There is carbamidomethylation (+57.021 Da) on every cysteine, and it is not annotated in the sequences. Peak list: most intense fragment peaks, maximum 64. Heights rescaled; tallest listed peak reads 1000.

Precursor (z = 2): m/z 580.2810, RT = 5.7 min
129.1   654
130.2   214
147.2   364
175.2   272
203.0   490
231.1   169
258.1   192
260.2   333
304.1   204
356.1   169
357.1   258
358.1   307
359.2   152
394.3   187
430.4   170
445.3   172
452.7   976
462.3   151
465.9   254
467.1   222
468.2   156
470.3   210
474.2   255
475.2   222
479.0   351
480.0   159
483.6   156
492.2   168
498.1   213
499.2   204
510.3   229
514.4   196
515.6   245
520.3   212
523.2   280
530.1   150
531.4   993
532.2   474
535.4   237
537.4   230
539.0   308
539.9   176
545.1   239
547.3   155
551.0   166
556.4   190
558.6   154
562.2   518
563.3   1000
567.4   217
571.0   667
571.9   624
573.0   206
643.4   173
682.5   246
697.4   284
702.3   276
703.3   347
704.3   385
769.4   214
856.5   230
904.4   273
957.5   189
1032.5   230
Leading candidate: SDTSSN[Deamidated]HAVLK, probability 99%
Modifications: deamidation on N6; Precursor error: -3.6 ppm; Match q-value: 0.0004; Protein: Complement C1q tumor necrosis factor-related protein 3 (C1QTNF3, Q9BXJ4); Position in protein: 201-211; Species: Homo sapiens; Order not fixed by the main ion series: S1-D2, A8-V9
Marked peaks: 129.1 [y_1-H2O], 147.2 [y_1], 175.2 [a_2], 203.0 [b_2], 260.2 [y_2], 304.1 [b_3], 430.4 [y_4], 567.4 [y_5], 571.0 [p-H2O++], 682.5 [y_6], 769.4 [y_7], 856.5 [y_8], 957.5 [y_9]

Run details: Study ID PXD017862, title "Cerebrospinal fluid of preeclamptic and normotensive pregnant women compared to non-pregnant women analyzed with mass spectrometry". The biological source of the sample is Homo sapiens. Conditions of this sample: material: cerebrospinal fluid. Protease for the digest: trypsin. Instrument: Orbitrap Fusion Lumos (fragmentation by HCD). Low-resolution MS/MS; allow 0.5 m/z on fragment masses.